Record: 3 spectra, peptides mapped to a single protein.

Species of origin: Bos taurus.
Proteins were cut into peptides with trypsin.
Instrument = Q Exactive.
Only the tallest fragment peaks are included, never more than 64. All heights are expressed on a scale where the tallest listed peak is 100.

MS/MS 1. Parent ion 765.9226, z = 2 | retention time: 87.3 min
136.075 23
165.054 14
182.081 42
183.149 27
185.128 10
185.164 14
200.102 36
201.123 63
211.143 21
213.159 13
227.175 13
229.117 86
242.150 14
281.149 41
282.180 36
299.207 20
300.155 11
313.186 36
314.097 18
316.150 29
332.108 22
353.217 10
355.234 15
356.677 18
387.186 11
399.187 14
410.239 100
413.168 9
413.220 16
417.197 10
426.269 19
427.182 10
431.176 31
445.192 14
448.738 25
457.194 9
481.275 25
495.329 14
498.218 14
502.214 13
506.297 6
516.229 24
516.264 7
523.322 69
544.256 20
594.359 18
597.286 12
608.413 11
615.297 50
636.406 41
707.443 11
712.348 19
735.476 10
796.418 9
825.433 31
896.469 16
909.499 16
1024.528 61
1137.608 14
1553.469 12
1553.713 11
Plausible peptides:
- VESDIAPIAQLLVY (0.99)
Peak annotations:
- y1, 182.08
- y2, 281.15
- b2, 229.12
- b3, 316.15
- b4, 431.18
- b5, 544.26
- b6, 615.30
- b7, 712.35
- b8, 825.43
- b9, 896.47
- b10, 1024.53
- b11, 1137.61
- b4-H2O, 413.17
- b6-H2O, 597.29
- a2, 201.12
- a5, 516.26
- int. IAP, 282.18
- int. DIA, 300.16
- int. IAQ, 313.19
- int. ESD-H2O, 314.10
- int. ESD, 332.11
- int. APIA, 353.22
- int. QLL, 355.23
- int. SDIA, 387.19
- int. PIAQ, 410.24
- int. IAQL, 426.27
- int. ESDI, 445.19
- int. PIAQL, 523.32
- int. PIAQLL, 636.41
- imm. Y, 136.08

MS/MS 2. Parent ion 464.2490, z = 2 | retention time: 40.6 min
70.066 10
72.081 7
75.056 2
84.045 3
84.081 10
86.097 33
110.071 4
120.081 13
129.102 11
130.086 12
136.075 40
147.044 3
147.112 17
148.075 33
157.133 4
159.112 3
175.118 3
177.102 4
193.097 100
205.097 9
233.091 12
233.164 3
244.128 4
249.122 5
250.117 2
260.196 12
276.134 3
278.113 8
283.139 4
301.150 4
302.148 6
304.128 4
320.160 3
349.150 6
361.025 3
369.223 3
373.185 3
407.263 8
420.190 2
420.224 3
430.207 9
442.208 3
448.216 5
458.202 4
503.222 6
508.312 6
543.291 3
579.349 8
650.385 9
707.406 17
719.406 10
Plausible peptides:
- (cam)-YGAATFIK (0.90)
Peak annotations:
- y1, 147.11
- y2, 260.20
- y3, 407.26
- y4, 508.31
- y5, 579.35
- y6, 650.39
- y7, 707.41
- b2, 278.11
- b3, 349.15
- b4, 420.19
- y1-H2O, 129.10
- y1-NH3, 130.09
- b5-H2O, 503.22
- a1, 193.10
- a2, 250.12
- int. AAT, 244.13
- int. TF, 249.12
- int. GAAT, 301.15
- int. ATF-H2O, 302.15
- int. ATF, 320.16
- imm. K-NH3, 84.08
- imm. L/I, 86.10
- imm. F, 120.08
- imm. Y, 136.08

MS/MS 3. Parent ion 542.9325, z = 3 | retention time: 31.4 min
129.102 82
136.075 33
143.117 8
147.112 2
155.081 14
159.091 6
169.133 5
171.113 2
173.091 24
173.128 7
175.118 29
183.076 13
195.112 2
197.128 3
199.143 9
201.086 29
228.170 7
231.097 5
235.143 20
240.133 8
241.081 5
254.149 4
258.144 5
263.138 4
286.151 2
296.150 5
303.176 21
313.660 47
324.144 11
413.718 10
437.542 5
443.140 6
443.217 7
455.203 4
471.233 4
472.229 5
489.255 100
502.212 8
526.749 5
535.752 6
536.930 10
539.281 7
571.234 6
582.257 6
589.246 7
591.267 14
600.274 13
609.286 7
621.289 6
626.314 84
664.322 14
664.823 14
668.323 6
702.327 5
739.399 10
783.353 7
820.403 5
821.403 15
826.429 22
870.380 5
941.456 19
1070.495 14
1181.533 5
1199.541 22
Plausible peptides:
- EAVKEEDSIHWQR (0.99)
Peak annotations:
- y1, 175.12
- y2, 303.18
- y3, 489.26
- y4, 626.31
- y4(2+), 313.66
- y5, 739.40
- y6, 826.43
- y6(2+), 413.72
- y7, 941.46
- y7(2+), 471.23
- y8, 1070.50
- y8(2+), 535.75
- y9, 1199.54
- y9(2+), 600.27
- y10(2+), 664.32
- y10(3+), 443.22
- b2, 201.09
- y2-NH3, 286.15
- y3-NH3, 472.23
- y4-NH3, 609.29
- y8-H2O(2+), 526.75
- y9-H2O, 1181.53
- y9-H2O(2+), 591.27
- b2-H2O, 183.08
- b5-H2O, 539.28
- b6-H2O, 668.32
- b7-H2O, 783.35
- b8-H2O, 870.38
- a2, 173.09
- p-H2O(3+), 536.93
- int. AV-CO, 143.12
- int. AV, 171.11
- int. VK, 228.17
- int. KE-H2O, 240.13
- int. KE, 258.14
- int. HW-CO, 296.15
- int. HW, 324.14
- int. KEED, 502.21
- imm. W, 159.09
- y10(2+) M+1, 664.82

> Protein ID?
Pregnancy zone protein (LOC506828, F1MJK3).

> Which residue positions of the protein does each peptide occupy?
VESDIAPIAQLLVY (526-539), EAVKEEDSIHWQR (1187-1199), YGAATFIK (1278-1285).

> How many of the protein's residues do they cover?
35/1491 residues (2%).